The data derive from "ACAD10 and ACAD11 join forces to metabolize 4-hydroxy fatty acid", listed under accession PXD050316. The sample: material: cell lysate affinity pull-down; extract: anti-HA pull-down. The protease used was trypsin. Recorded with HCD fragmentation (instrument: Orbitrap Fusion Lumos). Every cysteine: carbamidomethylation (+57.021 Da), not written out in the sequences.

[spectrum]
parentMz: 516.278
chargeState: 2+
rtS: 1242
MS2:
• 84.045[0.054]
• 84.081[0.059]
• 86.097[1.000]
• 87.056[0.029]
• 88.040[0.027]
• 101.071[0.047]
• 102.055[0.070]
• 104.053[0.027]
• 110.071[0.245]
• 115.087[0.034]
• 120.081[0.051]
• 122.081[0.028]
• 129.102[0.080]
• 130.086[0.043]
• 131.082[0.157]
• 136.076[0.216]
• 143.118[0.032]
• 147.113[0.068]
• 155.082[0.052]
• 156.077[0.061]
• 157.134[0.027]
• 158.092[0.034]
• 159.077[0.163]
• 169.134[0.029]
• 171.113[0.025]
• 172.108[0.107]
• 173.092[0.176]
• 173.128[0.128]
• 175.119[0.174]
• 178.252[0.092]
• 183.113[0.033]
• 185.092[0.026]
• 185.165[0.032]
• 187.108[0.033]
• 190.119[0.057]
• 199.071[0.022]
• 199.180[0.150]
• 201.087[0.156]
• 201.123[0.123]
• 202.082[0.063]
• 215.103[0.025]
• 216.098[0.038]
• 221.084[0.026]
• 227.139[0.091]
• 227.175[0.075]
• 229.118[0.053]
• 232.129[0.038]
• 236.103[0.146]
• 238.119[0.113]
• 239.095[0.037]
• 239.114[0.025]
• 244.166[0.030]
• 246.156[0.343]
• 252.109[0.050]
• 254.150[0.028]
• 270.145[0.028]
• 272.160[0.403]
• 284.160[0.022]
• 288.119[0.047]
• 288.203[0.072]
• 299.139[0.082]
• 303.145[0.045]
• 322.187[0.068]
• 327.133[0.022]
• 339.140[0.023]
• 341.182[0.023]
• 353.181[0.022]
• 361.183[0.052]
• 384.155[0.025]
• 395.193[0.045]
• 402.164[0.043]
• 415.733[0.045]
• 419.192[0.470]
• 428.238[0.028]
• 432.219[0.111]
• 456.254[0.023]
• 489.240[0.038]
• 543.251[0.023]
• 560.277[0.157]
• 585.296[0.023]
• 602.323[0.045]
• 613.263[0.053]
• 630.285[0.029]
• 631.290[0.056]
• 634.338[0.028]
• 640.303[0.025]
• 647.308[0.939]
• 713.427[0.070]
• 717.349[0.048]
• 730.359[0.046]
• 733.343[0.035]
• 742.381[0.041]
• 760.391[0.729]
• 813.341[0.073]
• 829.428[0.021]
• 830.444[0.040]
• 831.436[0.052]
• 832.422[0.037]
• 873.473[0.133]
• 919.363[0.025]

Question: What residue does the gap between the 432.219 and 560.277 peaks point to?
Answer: Subtraction gives 128.058, which matches the residue mass of glutamine (Q) (128.059).

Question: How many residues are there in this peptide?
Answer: 10 residues.

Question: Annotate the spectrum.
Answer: 86.10 L/I immonium; 647.31 y6+; 760.39 y7+; 272.16 b3+; 246.16 y2+; 175.12 y1+; 159.08 b2+; 131.08 a2+; 560.28 y5+; 199.18 internal IL-CO; 873.47 y8+; 173.13 internal LS-CO; 201.12 internal LS; 432.22 y4+; 227.18 internal IL; 84.05 Q-NH3 immonium; 361.18 y3+; 101.07 Q immonium; 402.16 internal SQAD; 742.38 y7-H2O+; 216.10 internal SQ; 158.09 y1-NH3+; 183.11 internal LS-H2O; 244.17 a3+; 630.29 y6-NH3+; 428.24 y8-H2O++; 254.15 b3-H2O+; 88.04 D immonium; 543.25 y5-NH3+

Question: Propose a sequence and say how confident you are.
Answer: SAILSQADAR
Confidence: 0.99
Not ruled out: none

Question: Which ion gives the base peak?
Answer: At m/z 86.097: L/I immonium, corresponding to the immonium ion of leucine or isoleucine.

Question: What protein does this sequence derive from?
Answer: Guanine nucleotide-binding protein-like 3 (GNL3, Q9BVP2), residues 338 to 347.